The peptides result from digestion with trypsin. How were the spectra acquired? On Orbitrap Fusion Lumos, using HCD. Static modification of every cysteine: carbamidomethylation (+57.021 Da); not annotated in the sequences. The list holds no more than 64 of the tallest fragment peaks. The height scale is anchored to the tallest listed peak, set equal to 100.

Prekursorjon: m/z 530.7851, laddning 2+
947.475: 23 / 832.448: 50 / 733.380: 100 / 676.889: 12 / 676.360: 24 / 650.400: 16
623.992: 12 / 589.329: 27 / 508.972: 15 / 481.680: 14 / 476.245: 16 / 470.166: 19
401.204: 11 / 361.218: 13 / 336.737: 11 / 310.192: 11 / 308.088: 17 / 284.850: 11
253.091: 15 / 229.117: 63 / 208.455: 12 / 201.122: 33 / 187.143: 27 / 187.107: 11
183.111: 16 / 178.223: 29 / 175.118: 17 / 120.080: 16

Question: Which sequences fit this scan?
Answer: LDVGSLDSVR, 0.99

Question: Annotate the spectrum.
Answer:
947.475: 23 [y9] / 832.448: 50 [y8] / 733.380: 100 [y7] / 676.889: 12 [?] / 676.360: 24 [y6] / 650.400: 16 [?]
623.992: 12 [?] / 589.329: 27 [y5] / 508.972: 15 [?] / 481.680: 14 [?] / 476.245: 16 [y4] / 470.166: 19 [?]
401.204: 11 [?] / 361.218: 13 [y3] / 336.737: 11 [?] / 310.192: 11 [?] / 308.088: 17 [?] / 284.850: 11 [?]
253.091: 15 [?] / 229.117: 63 [b2] / 208.455: 12 [?] / 201.122: 33 [a2] / 187.143: 27 [?] / 187.107: 11 [internal-SV]
183.111: 16 [?] / 178.223: 29 [?] / 175.118: 17 [y1] / 120.080: 16 [?]

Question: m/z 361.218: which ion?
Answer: It is y3 at m/z 361.218: the last 3 residues (SVR), charge 1+.